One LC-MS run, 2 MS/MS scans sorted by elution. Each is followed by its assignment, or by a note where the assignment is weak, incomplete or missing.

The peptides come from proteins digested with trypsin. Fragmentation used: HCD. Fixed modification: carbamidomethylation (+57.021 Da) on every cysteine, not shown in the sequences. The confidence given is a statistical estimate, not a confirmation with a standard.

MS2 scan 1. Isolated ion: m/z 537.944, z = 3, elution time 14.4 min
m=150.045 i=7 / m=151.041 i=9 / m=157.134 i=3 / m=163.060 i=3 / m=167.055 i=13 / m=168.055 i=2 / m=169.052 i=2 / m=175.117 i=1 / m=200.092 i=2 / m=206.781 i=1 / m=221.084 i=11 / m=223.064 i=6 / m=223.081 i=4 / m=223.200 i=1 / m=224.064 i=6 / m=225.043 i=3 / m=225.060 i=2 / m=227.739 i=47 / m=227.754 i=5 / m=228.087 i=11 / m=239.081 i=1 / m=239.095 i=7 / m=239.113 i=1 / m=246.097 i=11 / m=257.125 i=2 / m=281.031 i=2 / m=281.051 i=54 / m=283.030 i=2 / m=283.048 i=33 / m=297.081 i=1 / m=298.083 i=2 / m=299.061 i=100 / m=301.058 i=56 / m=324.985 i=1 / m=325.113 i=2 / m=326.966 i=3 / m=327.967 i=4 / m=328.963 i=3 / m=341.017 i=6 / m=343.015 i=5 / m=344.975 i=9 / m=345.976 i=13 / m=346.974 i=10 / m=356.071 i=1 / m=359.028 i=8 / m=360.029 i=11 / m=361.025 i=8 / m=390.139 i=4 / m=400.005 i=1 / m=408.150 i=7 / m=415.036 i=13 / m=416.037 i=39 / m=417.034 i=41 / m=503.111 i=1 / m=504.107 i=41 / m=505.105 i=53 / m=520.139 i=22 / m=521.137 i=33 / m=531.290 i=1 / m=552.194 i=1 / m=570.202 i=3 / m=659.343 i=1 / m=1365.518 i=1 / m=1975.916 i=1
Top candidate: no confident match

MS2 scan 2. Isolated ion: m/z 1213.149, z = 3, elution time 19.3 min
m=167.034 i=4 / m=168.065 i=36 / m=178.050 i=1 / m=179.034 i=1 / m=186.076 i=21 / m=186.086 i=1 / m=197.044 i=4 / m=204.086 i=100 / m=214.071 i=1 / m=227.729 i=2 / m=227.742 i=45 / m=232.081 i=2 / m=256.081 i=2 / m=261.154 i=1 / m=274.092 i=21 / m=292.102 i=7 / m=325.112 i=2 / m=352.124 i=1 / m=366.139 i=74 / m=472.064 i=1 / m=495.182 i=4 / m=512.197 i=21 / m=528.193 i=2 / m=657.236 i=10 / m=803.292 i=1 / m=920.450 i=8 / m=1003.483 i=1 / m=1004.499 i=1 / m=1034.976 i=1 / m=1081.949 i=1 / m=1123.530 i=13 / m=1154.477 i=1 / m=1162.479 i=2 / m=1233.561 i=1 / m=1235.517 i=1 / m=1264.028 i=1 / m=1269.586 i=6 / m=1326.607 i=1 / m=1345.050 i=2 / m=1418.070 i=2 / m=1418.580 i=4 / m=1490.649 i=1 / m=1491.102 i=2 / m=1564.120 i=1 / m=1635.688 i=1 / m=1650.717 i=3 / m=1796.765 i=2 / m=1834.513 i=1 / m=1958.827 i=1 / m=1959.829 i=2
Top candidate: no peptide assigned